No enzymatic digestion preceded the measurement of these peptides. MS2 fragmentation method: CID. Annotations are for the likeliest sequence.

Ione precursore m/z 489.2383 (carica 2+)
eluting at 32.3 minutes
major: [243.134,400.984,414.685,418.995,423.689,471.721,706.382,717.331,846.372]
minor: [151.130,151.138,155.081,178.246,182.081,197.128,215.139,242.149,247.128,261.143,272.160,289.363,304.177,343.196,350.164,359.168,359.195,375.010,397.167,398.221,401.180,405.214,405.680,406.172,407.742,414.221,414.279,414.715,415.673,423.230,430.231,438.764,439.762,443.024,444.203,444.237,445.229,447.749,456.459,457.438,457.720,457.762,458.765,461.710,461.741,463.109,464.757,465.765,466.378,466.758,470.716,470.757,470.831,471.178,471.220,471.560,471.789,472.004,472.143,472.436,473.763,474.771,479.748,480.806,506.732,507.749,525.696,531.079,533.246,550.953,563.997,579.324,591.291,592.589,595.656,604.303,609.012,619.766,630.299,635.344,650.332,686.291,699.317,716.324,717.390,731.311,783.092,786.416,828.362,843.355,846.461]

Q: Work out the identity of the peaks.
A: 261.14 y2 +EL; 445.23 y4 +PS; 304.18 b2 +FR; 533.25 b4 +DN; 630.30 b5 +P; 717.33 b6 +S; 359.17 b6(2+); 846.37 b7 +E; 423.69 b7(2+); 243.13 y2-H2O; 699.32 b6-H2O; 350.16 b6-H2O(2+); 828.36 b7-H2O; 414.69 b7-H2O(2+)

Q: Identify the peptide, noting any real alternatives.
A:
1. FRDNPSEL (99%)

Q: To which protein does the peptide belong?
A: Actin-related protein 6 (ACTR6, Q9GZN1), residues 136 to 143.

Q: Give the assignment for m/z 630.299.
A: Peak at m/z 630.299, assigned b5: the first 5 residues (FRDNP), charge 1+.